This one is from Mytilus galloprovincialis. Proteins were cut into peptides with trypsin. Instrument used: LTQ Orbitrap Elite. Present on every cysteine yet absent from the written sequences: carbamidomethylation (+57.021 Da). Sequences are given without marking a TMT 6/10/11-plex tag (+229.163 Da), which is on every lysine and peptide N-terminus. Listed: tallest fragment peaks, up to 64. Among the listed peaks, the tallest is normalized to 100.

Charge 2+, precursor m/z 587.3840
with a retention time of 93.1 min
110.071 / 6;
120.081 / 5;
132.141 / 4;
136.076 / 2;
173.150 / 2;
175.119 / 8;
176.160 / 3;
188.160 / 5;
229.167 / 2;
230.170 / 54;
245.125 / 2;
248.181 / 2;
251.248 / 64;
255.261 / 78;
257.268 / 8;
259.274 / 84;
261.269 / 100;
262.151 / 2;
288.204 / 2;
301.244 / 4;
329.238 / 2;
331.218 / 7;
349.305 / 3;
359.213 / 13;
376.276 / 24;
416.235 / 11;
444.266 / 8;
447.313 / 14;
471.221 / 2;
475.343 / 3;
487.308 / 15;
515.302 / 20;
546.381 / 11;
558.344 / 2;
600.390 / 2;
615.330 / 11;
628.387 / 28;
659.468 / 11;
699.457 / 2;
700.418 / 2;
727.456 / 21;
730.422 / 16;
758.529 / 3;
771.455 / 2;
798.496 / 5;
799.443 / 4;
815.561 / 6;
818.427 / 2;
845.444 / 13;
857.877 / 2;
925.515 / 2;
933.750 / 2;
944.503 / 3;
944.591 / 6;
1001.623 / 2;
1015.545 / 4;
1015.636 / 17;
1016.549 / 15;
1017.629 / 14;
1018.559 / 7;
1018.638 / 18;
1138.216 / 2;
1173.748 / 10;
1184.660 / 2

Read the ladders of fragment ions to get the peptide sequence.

Neutral mass 1172.753 Da (precursor m/z 587.3840, 2+).

y ladder, starting at 19.018 for water plus a proton, read from the C-terminus:
y1 376.276: +357.258 = K(+229.16)
y2 447.313: +71.037 = A
y3 546.381: +99.068 = V
y4 659.468: +113.087 = L/I
y5 758.529: +99.061 = V
y6 815.561: +57.032 = G
Whole peptide (MH+) minus the last y ion: 358.20 = E with the terminal +229.16

b series, read from the N-terminus, starting from a proton (1.007):
b1 359.213: +358.206 = E with the terminal +229.16
b2 416.235: +57.022 = G
b3 515.302: +99.067 = V
b4 628.387: +113.085 = L/I
b5 727.456: +99.069 = V
b6 798.496: +71.040 = A
MH+ less water exceeds the last b ion by 357.25, corresponding to K(+229.16)

The spectrum matches EGVLVAK, whose calculated mass is 1172.753 Da. Caveat: nothing in these steps tells L from I.

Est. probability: 99%
Annotation: 230.170: intact tag, 628.387: b(4), 376.276: y(1), 727.456: b(5), 515.302: b(3), 487.308: a(3), 447.313: y(2), 359.213: b(1), 659.468: y(4), 416.235: b(2), 546.381: y(3), 331.218: a(1), 815.561: y(6), 798.496: b(6), 758.529: y(5), 600.390: a(4), 699.457: a(5)